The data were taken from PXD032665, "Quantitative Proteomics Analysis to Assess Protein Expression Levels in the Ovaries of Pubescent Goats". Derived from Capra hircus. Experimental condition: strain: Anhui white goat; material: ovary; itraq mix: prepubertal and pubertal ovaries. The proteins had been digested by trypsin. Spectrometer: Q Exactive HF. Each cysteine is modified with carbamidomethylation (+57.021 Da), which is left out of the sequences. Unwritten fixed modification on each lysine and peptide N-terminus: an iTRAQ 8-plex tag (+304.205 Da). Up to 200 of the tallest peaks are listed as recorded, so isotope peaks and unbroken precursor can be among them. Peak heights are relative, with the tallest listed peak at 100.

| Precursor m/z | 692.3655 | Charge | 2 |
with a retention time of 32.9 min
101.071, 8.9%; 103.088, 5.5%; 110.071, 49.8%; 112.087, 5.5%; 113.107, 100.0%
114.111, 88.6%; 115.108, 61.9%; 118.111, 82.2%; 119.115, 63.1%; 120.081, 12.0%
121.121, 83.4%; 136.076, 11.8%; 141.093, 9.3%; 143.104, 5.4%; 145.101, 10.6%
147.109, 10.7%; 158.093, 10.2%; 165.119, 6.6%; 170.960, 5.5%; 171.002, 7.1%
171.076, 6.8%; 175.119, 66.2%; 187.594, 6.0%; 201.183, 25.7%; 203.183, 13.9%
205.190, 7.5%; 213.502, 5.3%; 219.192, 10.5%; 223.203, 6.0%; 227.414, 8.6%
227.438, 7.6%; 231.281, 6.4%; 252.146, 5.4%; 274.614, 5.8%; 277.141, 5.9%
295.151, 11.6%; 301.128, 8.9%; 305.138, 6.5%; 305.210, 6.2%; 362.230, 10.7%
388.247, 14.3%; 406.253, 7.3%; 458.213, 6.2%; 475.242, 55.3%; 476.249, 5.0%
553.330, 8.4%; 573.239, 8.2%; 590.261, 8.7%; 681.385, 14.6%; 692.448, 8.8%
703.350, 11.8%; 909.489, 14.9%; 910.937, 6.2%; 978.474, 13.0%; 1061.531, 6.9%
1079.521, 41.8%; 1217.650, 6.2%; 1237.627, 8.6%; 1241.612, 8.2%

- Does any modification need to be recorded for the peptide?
  No modifications to list.

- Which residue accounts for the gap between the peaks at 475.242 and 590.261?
  A difference of 115.019 is observed; it matches aspartate (D), residue mass 115.027.

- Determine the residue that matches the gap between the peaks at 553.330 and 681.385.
  The gap is 128.055, which matches glutamine (Q), residue mass 128.059.

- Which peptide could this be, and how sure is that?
  TFQIDYHR (almost certain, 99%)

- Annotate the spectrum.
  101.071 immonium Q; 110.071 immonium H; 112.087 immonium R-NH3; 113.107 reporter ion; 114.111 reporter ion; 115.108 reporter ion; 118.111 reporter ion; 119.115 reporter ion; 121.121 reporter ion; 136.076 immonium Y; 158.093 y1-NH3; 175.119 y1; 295.151 y2-NH3; 301.128 internal-YH; 305.210 whole tag; 406.253 b1; 458.213 y3-NH3; 475.242 y3; 476.249 y3 M+1; 553.330 b2; 573.239 y4-NH3; 590.261 y4; 681.385 b3; 703.350 y5; 909.489 b5; 978.474 y7

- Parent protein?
  Beta-galactosidase (GLB1, A0A452EK88), residues 30 to 37; it is shared, with other genes numbering 1.